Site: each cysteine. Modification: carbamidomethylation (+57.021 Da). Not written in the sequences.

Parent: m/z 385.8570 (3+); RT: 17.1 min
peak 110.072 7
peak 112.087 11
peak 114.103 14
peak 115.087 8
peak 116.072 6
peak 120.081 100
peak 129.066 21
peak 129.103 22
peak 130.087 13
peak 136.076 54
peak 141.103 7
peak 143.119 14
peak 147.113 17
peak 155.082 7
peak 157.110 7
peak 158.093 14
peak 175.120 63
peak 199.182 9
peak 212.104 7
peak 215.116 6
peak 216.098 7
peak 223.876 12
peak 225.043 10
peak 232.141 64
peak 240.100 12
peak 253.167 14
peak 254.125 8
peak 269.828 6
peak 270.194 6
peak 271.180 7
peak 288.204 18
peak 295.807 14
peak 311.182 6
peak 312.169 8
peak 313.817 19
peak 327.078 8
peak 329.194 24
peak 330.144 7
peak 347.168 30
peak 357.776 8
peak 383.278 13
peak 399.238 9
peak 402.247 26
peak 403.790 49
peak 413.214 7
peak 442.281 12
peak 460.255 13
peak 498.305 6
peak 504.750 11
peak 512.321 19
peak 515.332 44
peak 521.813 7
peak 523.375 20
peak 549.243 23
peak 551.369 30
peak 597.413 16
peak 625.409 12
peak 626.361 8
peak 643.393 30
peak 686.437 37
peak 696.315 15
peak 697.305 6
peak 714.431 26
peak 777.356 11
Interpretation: FNRYDLN(+0.98)GR
Certainty: high
Elemental formula: C50H74N16O16; Theoretical neutral mass: 1154.5469 Da; Share of listed intensity explained: 37%; Neutral mass: 1154.549 Da; Residues whose order the peaks leave open: N2-D5
What each peak is: 175.120 [y1] | 232.141 [y2] | 347.168 [y3] | 460.255 [y4] | 504.750 [y8++] | 696.315 [b5] | 157.110 [y1-H2O] | 158.093 [y1-NH3] | 215.116 [y2-NH3] | 330.144 [y3-NH3] | 549.243 [internal-NRYD] | 112.087 [imm R-NH3] | 120.081 [imm F] | 136.076 [imm Y]

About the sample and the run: Sampled organism(s): Arabidopsis thaliana. For digestion, trypsin was used. Peptides were fragmented with HCD and the spectra were recorded on Orbitrap Fusion Lumos.